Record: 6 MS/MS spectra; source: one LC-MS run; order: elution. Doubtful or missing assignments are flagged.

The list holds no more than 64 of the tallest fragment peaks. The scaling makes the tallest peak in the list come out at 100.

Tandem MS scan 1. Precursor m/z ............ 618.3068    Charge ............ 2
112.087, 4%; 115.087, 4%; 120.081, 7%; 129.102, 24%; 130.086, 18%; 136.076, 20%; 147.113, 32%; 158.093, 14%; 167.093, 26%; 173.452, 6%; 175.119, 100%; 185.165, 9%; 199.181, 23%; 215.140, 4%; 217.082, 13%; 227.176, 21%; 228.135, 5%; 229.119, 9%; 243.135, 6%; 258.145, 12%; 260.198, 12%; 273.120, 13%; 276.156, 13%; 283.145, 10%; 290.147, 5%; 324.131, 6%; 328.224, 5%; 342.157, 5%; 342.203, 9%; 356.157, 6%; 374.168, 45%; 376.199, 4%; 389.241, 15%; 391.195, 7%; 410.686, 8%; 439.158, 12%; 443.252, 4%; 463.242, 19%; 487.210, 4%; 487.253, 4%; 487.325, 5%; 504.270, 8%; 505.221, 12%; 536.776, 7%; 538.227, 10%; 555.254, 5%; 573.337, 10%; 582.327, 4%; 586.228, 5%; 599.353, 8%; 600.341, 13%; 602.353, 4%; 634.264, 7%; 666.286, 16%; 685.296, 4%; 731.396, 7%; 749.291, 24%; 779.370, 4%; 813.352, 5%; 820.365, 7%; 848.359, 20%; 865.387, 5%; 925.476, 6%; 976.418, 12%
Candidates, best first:
* YFH(cam)EDVQIK (prob. 90%)
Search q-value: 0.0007 | Protein: Small ribosomal subunit protein uS3 (rpsC, Q8RIG1) | Measured neutral mass: 1234.599 Da | Residues the ladder does not order: none
Identified fragments:
120.08  immonium F
129.10  y1-H2O
130.09  y1-NH3
136.08  immonium Y
147.11  y1
260.20  y2
283.15  a2
439.16  int H(cam)ED
463.24  y7++
487.21  b3-H2O
487.33  y4
505.22  b3
536.78  y8++
538.23  int H(cam)EDV
586.23  int FH(cam)ED
602.35  y5
634.26  b4
731.40  y6
749.29  b5
820.37  a6
848.36  b6
925.48  y7
976.42  b7

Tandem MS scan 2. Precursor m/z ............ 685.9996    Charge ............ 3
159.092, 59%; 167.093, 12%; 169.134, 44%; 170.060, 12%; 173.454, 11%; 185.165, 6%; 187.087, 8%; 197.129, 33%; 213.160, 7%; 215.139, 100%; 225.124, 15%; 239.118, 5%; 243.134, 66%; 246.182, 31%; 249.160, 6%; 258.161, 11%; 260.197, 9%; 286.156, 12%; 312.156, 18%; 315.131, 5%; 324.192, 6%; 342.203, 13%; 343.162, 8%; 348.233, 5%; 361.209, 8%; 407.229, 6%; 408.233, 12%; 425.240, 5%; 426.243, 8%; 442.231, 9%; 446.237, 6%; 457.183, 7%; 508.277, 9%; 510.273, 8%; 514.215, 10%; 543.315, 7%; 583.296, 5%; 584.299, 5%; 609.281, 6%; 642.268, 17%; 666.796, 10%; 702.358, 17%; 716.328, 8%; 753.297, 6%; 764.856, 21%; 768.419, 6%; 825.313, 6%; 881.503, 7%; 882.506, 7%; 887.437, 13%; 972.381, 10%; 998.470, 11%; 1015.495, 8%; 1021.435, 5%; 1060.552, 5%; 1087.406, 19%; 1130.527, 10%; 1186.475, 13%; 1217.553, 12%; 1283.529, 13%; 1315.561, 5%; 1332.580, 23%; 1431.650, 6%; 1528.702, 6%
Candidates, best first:
* EIVWPVDSDQGQH(cam)FDVK (prob. 90%)
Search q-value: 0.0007 | Protein: Elongation factor G (fusA, Q8R602) | Measured neutral mass: 2054.977 Da | Residues the ladder does not order: E1-I2, G11-Q12, V16-K17
Identified fragments:
159.09  immonium W
169.13  int PV-CO
185.17  int IV-CO
197.13  int PV
213.16  int IV
215.14  a2
225.12  b2-H2O
243.13  b2
246.18  y2
258.16  int VW-CO
286.16  int VW
312.16  int PVD
324.19  b3-H2O
342.20  b3
361.21  y3
457.18  int H(cam)FD
508.28  y4
510.27  b4-H2O
514.22  int PVDSD
609.28  y10++
666.80  y11++
702.36  y5
716.33  y12++
764.86  y13++
887.44  y7
998.47  y8-NH3
1015.50  y8
1130.53  y9
1217.55  y10
1315.56  y11-NH3
1332.58  y11
1431.65  y12
1528.70  y13

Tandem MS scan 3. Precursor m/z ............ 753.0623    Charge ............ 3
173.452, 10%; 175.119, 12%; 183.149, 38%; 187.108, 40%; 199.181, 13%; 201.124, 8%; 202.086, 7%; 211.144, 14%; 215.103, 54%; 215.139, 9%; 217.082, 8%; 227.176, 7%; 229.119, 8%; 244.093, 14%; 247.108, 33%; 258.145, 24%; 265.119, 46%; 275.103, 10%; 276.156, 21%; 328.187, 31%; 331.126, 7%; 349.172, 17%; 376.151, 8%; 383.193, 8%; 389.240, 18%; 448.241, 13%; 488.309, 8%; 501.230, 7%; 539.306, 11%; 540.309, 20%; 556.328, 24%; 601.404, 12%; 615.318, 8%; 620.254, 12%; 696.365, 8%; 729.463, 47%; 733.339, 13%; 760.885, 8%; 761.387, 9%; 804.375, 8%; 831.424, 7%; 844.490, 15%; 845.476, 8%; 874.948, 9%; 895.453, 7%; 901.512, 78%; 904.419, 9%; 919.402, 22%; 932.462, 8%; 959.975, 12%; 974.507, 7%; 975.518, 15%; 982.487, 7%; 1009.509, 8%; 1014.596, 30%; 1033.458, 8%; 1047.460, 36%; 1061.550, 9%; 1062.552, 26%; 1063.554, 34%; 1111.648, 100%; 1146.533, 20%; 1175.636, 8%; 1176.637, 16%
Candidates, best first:
* KAC(cam)EMLADAGVPLGN(deam)QTVLLR (prob. 99%)
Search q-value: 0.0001 | Protein: L-lysine 2,3-aminomutase (kamA, Q8RHX4) | Measured neutral mass: 2256.165 Da | Residues the ladder does not order: K1-M5, A9-G10, T17-L20
Identified fragments:
175.12  y1
244.09  int DAG
383.19  int PLGN(deam)
556.33  y10++
601.40  y5
620.25  b5
729.46  y6
733.34  b6
804.38  b7
844.49  y7
901.51  y8
919.40  b8
1014.60  y9
1047.46  b10
1111.65  y10
1146.53  b11

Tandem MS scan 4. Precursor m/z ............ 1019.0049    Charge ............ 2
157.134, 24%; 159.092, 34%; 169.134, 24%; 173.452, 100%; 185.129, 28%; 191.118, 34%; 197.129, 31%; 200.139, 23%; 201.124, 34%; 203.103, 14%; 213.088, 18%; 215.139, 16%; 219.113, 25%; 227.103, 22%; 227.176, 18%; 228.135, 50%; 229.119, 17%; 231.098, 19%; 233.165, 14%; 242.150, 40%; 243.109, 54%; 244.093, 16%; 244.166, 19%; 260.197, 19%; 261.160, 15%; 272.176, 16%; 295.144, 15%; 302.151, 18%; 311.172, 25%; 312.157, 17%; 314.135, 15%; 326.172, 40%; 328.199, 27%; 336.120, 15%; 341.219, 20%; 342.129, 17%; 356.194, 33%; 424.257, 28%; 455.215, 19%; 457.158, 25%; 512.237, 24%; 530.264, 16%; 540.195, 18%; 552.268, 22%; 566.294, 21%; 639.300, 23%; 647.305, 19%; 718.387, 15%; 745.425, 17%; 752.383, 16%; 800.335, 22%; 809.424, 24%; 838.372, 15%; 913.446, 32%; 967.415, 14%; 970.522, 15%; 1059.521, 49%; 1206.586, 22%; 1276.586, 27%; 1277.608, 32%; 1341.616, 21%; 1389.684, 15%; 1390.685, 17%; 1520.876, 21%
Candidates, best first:
* GANILNILNFENN(deam)YNNAK (prob. 10%)
* GANILNILNFEN(deam)NYNNAK (prob. 10%)
* GANILNILNFENNYN(deam)NAK (prob. 5%)
* GANILNILNFENNYNN(deam)AK (prob. 5%)
* anything else (prob. 70%)
The doubt is over which residue is modified.
Measured neutral mass: 2035.995 Da
Identified fragments, taking the likeliest candidate:
200.14  y2-H2O
201.12  y2-NH3
243.11  b3
328.20  a4
356.19  b4
566.29  b6-NH3
838.37  y7
967.42  y8
1341.62  y11

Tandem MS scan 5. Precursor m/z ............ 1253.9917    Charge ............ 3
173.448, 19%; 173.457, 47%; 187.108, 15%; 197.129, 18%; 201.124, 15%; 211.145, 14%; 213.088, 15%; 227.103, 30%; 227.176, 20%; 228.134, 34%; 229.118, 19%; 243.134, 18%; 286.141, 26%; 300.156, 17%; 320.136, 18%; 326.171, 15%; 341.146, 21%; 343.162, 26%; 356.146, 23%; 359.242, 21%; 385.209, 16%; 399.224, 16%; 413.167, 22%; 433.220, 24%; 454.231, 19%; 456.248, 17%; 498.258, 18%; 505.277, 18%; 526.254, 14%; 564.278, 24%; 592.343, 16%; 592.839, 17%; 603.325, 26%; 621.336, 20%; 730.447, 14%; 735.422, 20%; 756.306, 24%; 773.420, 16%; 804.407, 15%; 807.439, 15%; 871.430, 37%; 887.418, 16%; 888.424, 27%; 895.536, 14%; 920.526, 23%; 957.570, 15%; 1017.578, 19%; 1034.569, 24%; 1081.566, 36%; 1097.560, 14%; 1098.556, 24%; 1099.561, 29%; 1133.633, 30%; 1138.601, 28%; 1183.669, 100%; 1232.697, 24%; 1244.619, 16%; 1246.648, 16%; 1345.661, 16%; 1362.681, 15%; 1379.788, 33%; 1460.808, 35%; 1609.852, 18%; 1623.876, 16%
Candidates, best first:
* SVLDLAAHINVVLDYPEEGIDDPVPENLVENLKK picked at isotope +2 (prob. 90%)
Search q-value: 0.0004 | Protein: tRNA modification GTPase MnmE (trmE, D5RE68) | Measured neutral mass: 3758.953 Da (M+2 peak) | Residues the ladder does not order: S1-V2, L3-H8, L13-D14, P16-I20, P23-V24, P25-E26, N27-L28, V29-K34
Identified fragments:
187.11  b2
286.14  int GID
300.16  int DLA
326.17  int VPE
341.15  int PEN
343.16  int VEN
356.15  int PEE
413.17  int PEEG
454.23  int PENL
456.25  int ENLV
526.25  int PEEGI
592.34  y10++
592.84  y10++ isotope
730.45  y6
807.44  b8
920.53  b9
957.57  y8
1034.57  b10
1133.63  b11
1183.67  y10
1232.70  b12
1362.68  y24++
1379.79  y12
1460.81  b14
1609.85  y14
1623.88  b15

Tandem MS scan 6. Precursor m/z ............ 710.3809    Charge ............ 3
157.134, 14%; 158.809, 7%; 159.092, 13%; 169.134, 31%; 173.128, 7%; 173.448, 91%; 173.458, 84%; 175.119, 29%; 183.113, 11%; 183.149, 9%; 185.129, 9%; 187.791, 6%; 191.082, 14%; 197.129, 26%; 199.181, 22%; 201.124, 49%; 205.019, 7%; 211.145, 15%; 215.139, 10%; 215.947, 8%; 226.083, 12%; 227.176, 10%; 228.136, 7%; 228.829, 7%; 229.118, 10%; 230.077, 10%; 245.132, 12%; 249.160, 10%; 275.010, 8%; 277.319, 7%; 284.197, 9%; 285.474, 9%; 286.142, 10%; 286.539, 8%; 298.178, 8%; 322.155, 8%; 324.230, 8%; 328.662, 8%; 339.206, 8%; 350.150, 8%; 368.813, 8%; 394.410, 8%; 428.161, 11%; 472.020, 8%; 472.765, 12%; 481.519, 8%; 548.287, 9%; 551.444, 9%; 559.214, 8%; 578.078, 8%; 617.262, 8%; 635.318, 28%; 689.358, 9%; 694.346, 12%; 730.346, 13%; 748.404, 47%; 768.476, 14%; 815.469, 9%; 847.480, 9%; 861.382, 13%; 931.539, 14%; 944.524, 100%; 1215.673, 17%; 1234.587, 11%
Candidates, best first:
* ILMENEMPLIPVLSLMER picked at isotope +1 (prob. 99%)
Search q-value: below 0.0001 | Protein: DNA polymerase I (polA, D5RBN6) | Measured neutral mass: 2128.121 Da (M+1 peak) | Residues the ladder does not order: M3-E6, P8-I10, L15-E17
Identified fragments:
175.12  y1
199.18  a2
227.18  b2
324.23  int PLI
472.77  y8++
548.29  y4
635.32  y5
730.35  b6
748.40  y6
847.48  y7
861.38  b7
944.52  y8

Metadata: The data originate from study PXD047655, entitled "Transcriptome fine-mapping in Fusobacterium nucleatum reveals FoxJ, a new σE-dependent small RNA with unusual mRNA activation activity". organism=Fusobacterium nucleatum subsp. nucleatum ATCC 23726. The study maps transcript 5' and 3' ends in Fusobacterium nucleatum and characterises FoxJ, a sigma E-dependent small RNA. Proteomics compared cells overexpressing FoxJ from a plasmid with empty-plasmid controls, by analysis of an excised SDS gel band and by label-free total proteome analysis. Experimental condition: strain: ATCC 23726; material: cells; genome: NZ_CP028109.1. The peptides result from digestion with trypsin. Instrument and fragmentation method: Orbitrap Fusion, HCD.